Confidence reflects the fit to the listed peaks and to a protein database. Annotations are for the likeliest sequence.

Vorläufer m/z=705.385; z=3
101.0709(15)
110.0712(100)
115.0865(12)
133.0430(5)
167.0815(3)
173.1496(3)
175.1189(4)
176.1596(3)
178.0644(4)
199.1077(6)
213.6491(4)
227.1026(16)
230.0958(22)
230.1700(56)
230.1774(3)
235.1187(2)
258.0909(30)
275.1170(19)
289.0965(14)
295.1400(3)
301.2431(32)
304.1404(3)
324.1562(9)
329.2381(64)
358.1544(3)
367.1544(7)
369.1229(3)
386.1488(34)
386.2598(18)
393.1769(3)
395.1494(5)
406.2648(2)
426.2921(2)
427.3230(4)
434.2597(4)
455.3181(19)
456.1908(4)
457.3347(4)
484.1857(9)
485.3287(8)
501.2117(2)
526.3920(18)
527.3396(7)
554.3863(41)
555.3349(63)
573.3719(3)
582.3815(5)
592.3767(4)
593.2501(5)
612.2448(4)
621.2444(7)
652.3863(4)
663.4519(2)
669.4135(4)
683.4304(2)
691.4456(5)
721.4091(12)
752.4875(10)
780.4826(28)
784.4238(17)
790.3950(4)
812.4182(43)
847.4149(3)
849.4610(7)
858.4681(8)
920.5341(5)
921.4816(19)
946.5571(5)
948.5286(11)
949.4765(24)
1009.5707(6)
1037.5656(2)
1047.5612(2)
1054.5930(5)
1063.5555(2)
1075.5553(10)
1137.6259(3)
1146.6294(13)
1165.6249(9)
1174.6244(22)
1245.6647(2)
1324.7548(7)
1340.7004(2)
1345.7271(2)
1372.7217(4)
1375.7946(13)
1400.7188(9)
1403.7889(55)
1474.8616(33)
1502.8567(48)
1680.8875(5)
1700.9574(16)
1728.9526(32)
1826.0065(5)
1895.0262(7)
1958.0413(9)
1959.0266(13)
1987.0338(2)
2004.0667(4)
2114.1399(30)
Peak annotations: none made
First choice: unassigned

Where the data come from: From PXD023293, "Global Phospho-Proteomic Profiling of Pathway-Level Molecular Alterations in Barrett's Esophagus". Source species: Homo sapiens. Conditions of this sample: material: esophageal biopsy; multiplexed: Barrett's esophagus, paired adjacent normal and non-Barrett's control biopsies. The protease used was trypsin. Measured on Q Exactive HF-X. The software merged each recognised isotope cluster into one peak at charge 1.